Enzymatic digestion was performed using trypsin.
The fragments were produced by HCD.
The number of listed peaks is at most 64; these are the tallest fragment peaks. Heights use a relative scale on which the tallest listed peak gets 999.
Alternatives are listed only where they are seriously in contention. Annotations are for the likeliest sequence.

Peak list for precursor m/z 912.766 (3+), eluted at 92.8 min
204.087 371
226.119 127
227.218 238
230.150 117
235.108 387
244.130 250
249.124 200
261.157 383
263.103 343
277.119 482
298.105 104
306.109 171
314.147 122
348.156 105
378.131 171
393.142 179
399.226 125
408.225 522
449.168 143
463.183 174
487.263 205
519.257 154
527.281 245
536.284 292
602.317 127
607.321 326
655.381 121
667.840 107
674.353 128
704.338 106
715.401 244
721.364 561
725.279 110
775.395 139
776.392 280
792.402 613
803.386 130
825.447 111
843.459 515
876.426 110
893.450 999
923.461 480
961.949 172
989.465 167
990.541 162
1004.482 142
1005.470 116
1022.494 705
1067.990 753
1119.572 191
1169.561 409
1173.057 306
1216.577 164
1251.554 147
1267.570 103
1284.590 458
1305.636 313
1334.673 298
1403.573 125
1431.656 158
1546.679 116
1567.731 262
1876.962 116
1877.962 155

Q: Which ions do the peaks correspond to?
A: 261.16 (y2 +NK) | 408.23 (y3 +F) | 536.28 (y4 +Q) | 607.32 (y5 +A) | 721.36 (y6 +N) | 792.40 (y7 +A) | 893.45 (y8 +T) | 1022.49 (y9 +E) | 1169.56 (y10 +F) | 1284.59 (y11 +D) | 1431.66 (y12 +F) | 1546.68 (y13 +D) | 1067.99 (y18^2) | 602.32 (b6) | 715.40 (b7 +L) | 843.46 (b8 +Q) | 1119.57 (b10 +FE) | 1305.64 (b12 +AD) | 1567.73 (b14 +FD) | 244.13 (y2-17) | 519.26 (y4-17) | 704.34 (y6-17) | 876.43 (y8-17) | 1004.48 (y9-18) | 1005.47 (y9-17) | 1267.57 (y11-17) | 825.45 (b8-18) | 230.15 (TK internal) | 235.11 (DF-28 internal) | 249.12 (FE-28 internal) | 263.10 (DF internal) | 277.12 (FE internal) | 314.15 (NAQ internal) | 348.16 (FEA internal) | 378.13 (DFD internal) | 399.23 (PSTL internal) | 449.17 (ADFD internal) | 463.18 (FEAD internal) | 527.28 (PSTLQ internal) | 674.35 (PSTLQF internal)

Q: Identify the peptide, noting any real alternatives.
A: STKPSTLQFEADFDFETANAQFNK
Estimated confidence: 99%

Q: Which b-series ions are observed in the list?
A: b6, b7, b8, b10, b12 and b14.

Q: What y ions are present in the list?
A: y2, y3, y4, y5, y6, y7, y8, y9, y10, y11, y12, y13 and y18.

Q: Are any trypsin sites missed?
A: None present.

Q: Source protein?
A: Zgc:55673 protein (lsm14b, A8E580), residues 238 to 261.